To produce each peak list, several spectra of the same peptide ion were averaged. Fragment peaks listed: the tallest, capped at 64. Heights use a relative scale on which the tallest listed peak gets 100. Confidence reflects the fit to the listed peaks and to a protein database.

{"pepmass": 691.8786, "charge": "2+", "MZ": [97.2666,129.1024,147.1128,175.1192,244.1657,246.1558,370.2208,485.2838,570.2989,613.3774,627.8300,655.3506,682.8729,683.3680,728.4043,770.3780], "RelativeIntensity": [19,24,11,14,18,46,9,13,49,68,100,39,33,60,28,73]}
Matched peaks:
147.1128,y1
244.1657,y2
613.3774,y5
728.4043,y6
655.3506,b6
770.3780,b7
570.2989,b10(2+)
129.1024,a2
682.8729,parent-18(2+)
683.3680,parent-17(2+)
370.2208,internal-VNR
First choice: GVNRLDDVNRPK - 0.90
Monoisotopic mass: 1381.7426 Da; Explained intensity: 68%; Bonds covered: 4 of 11; Protein: CDP-diacylglycerol--serine O-phosphatidyltransferase PssA (pssA, P23830); Position in protein: 196-207; Order taken from the database: G1-D6, V8-R10

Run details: Sample species: Escherichia coli. Fragmentation: HCD.